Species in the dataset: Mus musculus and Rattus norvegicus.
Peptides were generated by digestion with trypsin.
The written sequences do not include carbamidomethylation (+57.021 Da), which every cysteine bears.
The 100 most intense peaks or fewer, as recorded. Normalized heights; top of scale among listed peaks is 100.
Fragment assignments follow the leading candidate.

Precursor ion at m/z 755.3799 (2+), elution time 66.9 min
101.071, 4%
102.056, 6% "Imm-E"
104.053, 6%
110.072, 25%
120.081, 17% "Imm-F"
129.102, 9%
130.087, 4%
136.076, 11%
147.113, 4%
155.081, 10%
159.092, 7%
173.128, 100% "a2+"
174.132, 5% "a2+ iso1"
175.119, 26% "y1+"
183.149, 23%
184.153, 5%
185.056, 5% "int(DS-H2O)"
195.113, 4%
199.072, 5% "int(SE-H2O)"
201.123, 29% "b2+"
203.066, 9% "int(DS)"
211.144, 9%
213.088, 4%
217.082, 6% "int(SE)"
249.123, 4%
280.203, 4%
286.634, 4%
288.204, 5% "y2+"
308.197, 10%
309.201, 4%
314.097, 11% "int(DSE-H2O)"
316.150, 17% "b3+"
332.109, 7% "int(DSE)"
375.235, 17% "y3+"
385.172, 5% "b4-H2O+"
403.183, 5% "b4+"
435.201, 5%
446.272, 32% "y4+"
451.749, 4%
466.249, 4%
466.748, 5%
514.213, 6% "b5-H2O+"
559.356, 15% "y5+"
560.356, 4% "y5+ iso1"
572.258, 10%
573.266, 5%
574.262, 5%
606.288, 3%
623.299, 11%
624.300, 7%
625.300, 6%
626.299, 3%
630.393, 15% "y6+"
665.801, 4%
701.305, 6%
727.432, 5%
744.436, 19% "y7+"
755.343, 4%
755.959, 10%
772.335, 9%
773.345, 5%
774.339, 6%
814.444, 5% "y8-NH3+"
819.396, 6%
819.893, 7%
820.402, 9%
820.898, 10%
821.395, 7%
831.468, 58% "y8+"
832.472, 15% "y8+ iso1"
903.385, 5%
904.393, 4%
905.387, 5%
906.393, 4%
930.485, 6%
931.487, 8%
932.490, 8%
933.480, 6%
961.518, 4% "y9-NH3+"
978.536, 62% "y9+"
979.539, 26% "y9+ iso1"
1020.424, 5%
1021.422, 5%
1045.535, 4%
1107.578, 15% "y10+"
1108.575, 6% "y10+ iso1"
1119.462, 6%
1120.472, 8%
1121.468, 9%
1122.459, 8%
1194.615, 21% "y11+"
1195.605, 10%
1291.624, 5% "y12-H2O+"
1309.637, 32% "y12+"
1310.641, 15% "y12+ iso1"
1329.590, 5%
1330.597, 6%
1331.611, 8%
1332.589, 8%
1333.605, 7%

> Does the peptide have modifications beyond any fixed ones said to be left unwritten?
No reportable modification.

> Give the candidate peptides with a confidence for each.
1. SIDSEFSNAIASIR (99%)

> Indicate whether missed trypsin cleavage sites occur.
No, none.